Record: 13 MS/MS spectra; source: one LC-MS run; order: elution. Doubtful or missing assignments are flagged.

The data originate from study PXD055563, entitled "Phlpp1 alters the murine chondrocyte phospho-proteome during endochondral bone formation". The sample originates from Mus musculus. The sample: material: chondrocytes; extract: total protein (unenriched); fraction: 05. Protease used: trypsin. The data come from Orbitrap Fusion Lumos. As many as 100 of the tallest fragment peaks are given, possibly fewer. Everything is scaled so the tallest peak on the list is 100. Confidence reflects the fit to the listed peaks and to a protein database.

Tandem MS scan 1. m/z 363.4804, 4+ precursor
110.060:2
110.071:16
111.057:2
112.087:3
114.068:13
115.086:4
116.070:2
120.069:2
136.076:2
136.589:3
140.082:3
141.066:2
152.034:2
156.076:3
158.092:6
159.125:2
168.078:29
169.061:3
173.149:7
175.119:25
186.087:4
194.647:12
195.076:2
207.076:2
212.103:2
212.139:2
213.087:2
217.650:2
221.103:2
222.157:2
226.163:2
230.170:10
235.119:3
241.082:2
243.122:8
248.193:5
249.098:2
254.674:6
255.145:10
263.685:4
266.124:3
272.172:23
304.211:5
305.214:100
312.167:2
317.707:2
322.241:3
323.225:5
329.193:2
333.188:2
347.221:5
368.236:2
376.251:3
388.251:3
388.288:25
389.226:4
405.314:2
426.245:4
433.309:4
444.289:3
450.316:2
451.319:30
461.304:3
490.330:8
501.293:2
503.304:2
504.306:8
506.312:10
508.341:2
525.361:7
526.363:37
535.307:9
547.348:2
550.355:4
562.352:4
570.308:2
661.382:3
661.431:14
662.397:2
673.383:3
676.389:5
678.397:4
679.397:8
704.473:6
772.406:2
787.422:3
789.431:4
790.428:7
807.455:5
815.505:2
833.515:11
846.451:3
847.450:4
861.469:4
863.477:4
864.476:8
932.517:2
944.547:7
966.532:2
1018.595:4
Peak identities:
ion	m/z
y1 +K[+304.2071]	451.319
y1²⁺	226.163
y2 +G	508.341
y2²⁺	254.674
y3²⁺ +V	304.211
y4 +P	704.473
y5²⁺ +A	388.251
y1-H2O	433.309
y1-NH3²⁺	217.650
y2-H2O	490.330
Imm-R-NH3	112.087
cleaved tag	305.214
Match: [+304.2071]-TNRAPVGK[+304.2071] (0.60)
Measured neutral mass: 1449.892 Da

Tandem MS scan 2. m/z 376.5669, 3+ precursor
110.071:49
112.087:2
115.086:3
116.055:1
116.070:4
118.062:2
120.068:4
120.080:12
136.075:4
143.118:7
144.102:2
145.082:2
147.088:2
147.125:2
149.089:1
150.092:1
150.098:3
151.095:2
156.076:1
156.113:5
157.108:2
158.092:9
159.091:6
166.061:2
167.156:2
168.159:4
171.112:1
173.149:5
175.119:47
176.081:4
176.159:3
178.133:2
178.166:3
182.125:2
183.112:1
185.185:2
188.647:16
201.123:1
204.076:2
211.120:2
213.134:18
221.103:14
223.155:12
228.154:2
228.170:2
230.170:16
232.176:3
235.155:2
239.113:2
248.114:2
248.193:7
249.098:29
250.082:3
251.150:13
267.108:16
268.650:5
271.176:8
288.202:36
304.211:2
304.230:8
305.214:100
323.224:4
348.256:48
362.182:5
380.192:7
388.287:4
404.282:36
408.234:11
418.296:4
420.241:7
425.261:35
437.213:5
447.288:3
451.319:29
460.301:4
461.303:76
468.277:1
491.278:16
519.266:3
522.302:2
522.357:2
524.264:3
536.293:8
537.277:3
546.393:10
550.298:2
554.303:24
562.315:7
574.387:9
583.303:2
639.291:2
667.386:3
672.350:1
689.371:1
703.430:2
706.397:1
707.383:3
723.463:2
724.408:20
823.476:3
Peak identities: none made
Match: not identified
Measured neutral mass: 1126.679 Da

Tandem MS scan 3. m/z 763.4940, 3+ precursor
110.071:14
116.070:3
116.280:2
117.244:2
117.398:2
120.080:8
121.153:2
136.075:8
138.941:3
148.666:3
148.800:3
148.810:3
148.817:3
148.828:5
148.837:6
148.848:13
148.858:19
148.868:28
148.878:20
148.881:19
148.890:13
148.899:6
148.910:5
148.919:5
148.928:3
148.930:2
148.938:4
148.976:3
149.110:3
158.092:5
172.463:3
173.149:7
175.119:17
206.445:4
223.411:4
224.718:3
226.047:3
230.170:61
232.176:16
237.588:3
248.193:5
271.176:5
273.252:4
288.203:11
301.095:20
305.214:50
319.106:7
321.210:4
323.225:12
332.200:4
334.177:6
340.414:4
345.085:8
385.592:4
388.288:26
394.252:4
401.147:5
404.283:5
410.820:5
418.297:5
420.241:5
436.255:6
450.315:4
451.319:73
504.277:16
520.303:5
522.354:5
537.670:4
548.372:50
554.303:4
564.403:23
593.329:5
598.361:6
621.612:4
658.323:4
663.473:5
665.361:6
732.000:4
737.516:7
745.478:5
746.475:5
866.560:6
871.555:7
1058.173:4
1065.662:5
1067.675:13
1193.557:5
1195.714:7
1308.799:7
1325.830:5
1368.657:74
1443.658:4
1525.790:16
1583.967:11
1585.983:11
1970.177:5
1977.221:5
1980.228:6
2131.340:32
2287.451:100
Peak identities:
ion	m/z
y1 +K[+304.2071]	451.319
y2 +P	548.372
b1 +[+304.2071]-K[+304.2071]	737.516
b2 +E	866.560
b5 +LSE	1195.714
b5²⁺	598.361
b6 +L	1308.799
cleaved tag	305.214
Match: [+304.2071]-K[+304.2071]ELSELK[+304.2071]PK[+304.2071] (0.90)
Share of listed intensity explained: 19%
Cleavages seen: 6 of 8
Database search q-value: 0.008
Species: Mus musculus
Measured neutral mass: 2287.460 Da

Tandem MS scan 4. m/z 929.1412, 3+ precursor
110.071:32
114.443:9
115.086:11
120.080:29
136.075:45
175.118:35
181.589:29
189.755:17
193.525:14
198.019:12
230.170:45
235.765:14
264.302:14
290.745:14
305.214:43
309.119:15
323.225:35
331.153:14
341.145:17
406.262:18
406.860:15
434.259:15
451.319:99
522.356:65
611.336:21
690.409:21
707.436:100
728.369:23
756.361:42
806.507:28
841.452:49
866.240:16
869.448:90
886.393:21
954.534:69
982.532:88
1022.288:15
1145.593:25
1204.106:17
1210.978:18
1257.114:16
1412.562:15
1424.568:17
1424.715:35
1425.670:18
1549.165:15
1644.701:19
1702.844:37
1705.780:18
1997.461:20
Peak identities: none made
Match: none found
Measured neutral mass: 2784.402 Da

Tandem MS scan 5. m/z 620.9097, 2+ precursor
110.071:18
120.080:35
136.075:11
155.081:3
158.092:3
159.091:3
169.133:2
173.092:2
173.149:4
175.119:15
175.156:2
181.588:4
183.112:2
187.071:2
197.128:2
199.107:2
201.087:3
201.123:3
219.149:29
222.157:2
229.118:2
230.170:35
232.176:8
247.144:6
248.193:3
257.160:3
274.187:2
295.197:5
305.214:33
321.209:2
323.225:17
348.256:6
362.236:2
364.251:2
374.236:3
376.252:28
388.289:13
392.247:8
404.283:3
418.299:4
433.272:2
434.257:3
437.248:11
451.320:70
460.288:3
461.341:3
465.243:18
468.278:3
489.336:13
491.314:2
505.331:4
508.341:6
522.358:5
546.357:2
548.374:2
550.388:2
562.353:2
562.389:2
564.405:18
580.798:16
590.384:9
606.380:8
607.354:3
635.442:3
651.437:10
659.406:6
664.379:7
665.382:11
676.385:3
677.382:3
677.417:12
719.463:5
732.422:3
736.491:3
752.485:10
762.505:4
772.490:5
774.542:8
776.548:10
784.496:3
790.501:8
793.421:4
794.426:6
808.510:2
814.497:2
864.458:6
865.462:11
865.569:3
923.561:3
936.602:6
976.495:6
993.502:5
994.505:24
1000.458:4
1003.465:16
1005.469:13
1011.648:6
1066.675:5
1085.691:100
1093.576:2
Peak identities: none made
Match: no reliable match
Measured neutral mass: 1239.805 Da

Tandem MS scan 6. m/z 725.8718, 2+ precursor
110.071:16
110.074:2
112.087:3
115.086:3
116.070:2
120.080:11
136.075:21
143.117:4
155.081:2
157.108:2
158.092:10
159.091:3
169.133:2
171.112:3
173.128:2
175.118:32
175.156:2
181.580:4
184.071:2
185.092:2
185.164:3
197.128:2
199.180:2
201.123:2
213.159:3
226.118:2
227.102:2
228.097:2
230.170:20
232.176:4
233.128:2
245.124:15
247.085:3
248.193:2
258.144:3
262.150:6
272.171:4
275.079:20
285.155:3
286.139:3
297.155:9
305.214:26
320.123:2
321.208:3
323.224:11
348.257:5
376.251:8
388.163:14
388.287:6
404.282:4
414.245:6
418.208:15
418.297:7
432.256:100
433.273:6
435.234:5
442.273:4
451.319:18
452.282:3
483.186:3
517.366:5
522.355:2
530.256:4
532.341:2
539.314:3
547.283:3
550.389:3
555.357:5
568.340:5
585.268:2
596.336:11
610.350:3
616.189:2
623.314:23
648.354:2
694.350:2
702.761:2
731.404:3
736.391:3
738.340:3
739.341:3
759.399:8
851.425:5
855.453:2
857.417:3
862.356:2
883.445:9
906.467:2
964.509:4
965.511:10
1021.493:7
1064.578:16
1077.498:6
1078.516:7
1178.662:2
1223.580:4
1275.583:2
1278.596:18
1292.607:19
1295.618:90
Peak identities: none made
Match: not identified
Measured neutral mass: 1449.729 Da

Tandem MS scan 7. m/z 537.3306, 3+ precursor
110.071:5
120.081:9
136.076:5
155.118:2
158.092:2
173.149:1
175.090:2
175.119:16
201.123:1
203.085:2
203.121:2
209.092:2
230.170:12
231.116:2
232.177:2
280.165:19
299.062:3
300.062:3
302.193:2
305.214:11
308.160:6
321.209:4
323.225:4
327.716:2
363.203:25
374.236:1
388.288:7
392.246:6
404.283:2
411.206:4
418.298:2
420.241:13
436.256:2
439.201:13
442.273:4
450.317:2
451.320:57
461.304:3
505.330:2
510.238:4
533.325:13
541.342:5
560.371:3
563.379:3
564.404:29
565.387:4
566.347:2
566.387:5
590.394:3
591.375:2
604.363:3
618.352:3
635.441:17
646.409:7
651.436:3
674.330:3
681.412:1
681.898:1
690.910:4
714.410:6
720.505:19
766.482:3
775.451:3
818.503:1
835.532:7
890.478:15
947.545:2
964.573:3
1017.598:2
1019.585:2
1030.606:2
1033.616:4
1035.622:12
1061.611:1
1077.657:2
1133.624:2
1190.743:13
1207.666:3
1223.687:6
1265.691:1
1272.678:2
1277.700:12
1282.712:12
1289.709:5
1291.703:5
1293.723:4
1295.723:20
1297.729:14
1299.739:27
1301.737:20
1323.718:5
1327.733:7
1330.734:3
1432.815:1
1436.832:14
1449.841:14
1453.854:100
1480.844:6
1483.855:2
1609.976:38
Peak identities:
ion	m/z
y1 +K[+304.2071]	451.320
y4 +EVR	835.532
y5 +E	964.573
y6 +I	1077.657
y7 +L	1190.743
b1 +[+304.2071]-D	420.241
b2 +L	533.325
b3 +I	646.409
b4 +E	775.451
y2-NH3	590.394
y4-NH3	818.503
y5-NH3	947.545
a1	392.246
a2	505.330
prec	1609.976
cleaved tag	305.214
Match: [+304.2071]-DLIEEVRK[+304.2071] (0.75)
Measured neutral mass: 1608.970 Da

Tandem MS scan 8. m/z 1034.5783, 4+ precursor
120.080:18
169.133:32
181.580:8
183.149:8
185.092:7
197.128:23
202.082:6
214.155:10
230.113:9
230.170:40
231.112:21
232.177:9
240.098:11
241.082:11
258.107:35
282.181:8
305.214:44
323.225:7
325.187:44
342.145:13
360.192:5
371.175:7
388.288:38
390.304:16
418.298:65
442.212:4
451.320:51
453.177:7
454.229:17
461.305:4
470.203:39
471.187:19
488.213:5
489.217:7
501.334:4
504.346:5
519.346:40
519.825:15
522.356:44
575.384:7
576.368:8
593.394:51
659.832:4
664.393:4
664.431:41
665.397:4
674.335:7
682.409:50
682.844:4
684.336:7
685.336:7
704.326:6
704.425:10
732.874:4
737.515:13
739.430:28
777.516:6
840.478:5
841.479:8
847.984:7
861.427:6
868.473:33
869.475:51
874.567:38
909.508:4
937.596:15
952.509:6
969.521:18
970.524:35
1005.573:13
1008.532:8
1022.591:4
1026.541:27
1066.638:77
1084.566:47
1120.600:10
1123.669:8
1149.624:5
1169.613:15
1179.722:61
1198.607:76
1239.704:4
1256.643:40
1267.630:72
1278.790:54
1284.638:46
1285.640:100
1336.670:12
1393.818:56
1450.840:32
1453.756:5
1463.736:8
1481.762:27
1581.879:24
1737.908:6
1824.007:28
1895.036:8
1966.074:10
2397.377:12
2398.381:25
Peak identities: none made
Match: unassigned
Measured neutral mass: 4134.284 Da

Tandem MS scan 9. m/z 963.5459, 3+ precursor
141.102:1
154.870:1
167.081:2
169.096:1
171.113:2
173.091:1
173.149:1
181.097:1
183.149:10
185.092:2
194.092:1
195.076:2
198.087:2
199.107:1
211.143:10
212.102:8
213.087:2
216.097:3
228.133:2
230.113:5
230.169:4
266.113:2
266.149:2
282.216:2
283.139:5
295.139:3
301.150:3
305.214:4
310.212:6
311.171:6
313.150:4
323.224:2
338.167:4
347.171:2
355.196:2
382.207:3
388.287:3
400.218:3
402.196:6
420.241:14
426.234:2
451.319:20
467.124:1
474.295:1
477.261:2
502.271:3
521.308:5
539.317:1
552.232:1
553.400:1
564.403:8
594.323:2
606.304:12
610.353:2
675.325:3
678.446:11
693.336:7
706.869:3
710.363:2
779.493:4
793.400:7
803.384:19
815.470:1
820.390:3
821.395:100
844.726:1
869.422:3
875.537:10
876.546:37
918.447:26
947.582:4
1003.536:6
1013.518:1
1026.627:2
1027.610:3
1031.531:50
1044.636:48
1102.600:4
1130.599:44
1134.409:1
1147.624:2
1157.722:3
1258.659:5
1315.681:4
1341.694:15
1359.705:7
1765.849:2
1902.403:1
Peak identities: none made
Match: no confident match
Measured neutral mass: 2887.616 Da

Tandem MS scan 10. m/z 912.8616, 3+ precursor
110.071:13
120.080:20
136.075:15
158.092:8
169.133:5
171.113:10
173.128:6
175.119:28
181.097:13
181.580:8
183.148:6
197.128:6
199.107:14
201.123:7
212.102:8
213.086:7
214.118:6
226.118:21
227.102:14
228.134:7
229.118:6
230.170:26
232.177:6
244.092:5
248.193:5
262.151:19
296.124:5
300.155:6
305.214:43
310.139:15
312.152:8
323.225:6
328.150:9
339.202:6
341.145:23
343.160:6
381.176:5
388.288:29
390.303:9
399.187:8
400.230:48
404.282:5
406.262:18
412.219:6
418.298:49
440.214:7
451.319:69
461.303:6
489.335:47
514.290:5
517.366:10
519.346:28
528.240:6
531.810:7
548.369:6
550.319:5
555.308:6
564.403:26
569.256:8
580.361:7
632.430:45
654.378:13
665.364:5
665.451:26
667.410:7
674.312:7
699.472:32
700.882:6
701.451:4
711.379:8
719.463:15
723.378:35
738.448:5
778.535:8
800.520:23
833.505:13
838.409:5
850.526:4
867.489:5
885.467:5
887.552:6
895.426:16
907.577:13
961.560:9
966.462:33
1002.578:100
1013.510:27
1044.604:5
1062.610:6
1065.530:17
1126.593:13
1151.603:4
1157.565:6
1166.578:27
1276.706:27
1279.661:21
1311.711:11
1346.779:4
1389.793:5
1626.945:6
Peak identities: none made
Match: unidentified
Measured neutral mass: 2735.563 Da

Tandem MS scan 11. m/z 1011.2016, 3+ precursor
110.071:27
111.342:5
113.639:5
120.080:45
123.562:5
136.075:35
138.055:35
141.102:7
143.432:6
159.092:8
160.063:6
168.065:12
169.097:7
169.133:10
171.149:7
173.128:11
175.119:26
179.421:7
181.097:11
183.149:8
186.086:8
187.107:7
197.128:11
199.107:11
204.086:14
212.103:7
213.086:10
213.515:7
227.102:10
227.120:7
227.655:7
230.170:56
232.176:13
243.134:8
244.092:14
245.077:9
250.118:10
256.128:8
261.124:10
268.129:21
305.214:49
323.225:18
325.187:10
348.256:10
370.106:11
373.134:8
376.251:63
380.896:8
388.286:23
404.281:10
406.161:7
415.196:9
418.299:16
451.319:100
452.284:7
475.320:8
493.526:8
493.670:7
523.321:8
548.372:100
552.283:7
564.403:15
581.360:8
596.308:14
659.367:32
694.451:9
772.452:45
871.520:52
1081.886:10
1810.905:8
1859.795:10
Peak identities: none made
Match: not identified
Measured neutral mass: 3030.583 Da

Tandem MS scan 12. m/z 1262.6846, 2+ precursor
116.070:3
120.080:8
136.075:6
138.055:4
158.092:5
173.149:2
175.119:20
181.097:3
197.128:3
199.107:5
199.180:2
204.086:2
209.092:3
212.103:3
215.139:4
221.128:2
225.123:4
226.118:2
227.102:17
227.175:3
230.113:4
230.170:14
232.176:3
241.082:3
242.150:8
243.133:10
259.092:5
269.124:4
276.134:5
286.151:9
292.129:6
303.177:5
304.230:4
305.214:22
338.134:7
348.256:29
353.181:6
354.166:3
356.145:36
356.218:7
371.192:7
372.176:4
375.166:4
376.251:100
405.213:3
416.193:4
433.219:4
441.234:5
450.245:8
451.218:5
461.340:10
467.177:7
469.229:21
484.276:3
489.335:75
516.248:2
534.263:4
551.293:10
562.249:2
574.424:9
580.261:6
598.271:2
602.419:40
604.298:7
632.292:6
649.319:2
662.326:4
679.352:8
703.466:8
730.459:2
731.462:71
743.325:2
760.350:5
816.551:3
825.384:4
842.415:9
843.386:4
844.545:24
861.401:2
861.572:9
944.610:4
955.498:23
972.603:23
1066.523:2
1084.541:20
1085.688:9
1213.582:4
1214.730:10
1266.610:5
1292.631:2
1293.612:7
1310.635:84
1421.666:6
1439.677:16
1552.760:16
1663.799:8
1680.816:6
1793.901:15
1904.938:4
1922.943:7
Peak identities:
ion	m/z
y1 +R	175.119
y2 +Q	303.177
y3 +F	450.245
y4 +T	551.293
y5 +Q	679.352
y6 +Y	842.415
y7 +L	955.498
y8 +E	1084.541
y9 +E	1213.582
y10 +P	1310.635
y11 +E	1439.677
y12 +L	1552.760
y13 +Q	1680.816
y14 +L	1793.901
y15 +E	1922.943
b1 +[+304.2071]-A	376.251
b2 +L	489.335
b3 +L	602.419
b4 +E	731.462
b5 +L	844.545
b6 +Q	972.603
b7 +L	1085.688
b8 +E	1214.730
y1-NH3	158.092
y2-NH3	286.151
y3-NH3	433.219
y4-NH3	534.263
y5-NH3	662.326
y6-NH3	825.384
y8-H2O	1066.523
y10-H2O	1292.631
y10-NH3	1293.612
y11-H2O	1421.666
y13-NH3	1663.799
y15-H2O	1904.938
a1	348.256
a2	461.340
a3	574.424
a4	703.466
a5	816.551
a6	944.610
EP-CO internal	199.107
LL-CO internal	199.180
EP-H2O internal	209.092
QT-H2O internal	212.103
LE-CO internal	215.139
LE-H2O internal	225.123
EP internal	227.102
LL internal	227.175
QT internal	230.113
EE-H2O internal	241.082
LQ internal	242.150
LE internal	243.133
EE internal	259.092
FQ internal	276.134
YQ internal	292.129
EPE-H2O internal	338.134
ELQ-H2O internal	353.181
EEL-H2O internal	354.166
EPE internal	356.145
LLE internal	356.218
ELQ internal	371.192
EEL internal	372.176
LYQ internal	405.213
LEPE internal	469.229
LELQ internal	484.276
PEELY internal	632.292
PEELYQ internal	760.350
Imm-F	120.080
Imm-Y	136.075
cleaved tag	305.214
Match: [+304.2071]-ALLELQLEPEELYQTFQR (0.50); or [+304.2071]-ALLELQLEPEEIYQTFQR (0.50)
Mass alone cannot separate the I and L versions.
Measured neutral mass: 2523.355 Da

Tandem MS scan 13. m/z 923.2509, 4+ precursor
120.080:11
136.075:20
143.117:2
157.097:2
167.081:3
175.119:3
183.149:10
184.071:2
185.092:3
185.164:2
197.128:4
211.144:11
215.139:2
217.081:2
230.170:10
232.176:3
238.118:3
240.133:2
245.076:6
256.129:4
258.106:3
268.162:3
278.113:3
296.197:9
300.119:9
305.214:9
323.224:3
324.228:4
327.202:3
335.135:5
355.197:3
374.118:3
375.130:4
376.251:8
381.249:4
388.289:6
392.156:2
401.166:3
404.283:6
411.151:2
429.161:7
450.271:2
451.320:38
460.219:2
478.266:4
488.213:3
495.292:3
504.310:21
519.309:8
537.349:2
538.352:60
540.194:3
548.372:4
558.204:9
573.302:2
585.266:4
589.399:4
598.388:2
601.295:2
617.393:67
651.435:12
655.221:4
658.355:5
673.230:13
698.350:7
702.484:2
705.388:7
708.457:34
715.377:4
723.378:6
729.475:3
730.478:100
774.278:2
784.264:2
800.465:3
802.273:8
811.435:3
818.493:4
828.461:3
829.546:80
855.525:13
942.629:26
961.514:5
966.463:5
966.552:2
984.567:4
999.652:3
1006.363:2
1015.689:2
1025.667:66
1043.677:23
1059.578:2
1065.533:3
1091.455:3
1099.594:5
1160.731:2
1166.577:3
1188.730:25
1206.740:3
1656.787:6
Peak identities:
ion	m/z
y1 +K[+304.2071]	451.320
y2 +S	538.352
y3 +L	651.435
y4 +G	708.457
y5 +F	855.525
y6 +E	984.567
y7 +D	1099.594
y12	1656.787
b1 +[+304.2071]-A	376.251
b2 +Q	504.310
b3 +I	617.393
b4 +L	730.478
b5 +V	829.546
b6 +L	942.629
b7 +T	1043.677
b8 +Y	1206.740
y6-H2O	966.552
b7-H2O	1025.667
b8-H2O	1188.730
a3	589.399
a4	702.484
a7	1015.689
PS-CO internal	157.097
PS-H2O internal	167.081
PL-CO internal	183.149
PS internal	185.092
LT-H2O internal	197.128
PL internal	211.144
LT internal	215.139
DE-CO internal	217.081
DE internal	245.076
NY internal	278.113
PSD internal	300.119
PLI internal	324.228
GNY internal	335.135
GIPS internal	355.197
DEE internal	374.118
PLIG internal	381.249
GNYG internal	392.156
PSDE internal	429.161
PLIGN internal	495.292
PSDEE internal	558.204
PLIGNY internal	658.355
PSDEED internal	673.230
Imm-F	120.080
Imm-Y	136.075
cleaved tag	305.214
Match: [+304.2071]-AQILVLTYPLIGNYGIPSDEEDEFGLSK[+304.2071] (0.99)
Share of listed intensity explained: 80%
Cleavages seen: 16 of 27
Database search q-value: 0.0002
Species: Mus musculus
Measured neutral mass: 3688.974 Da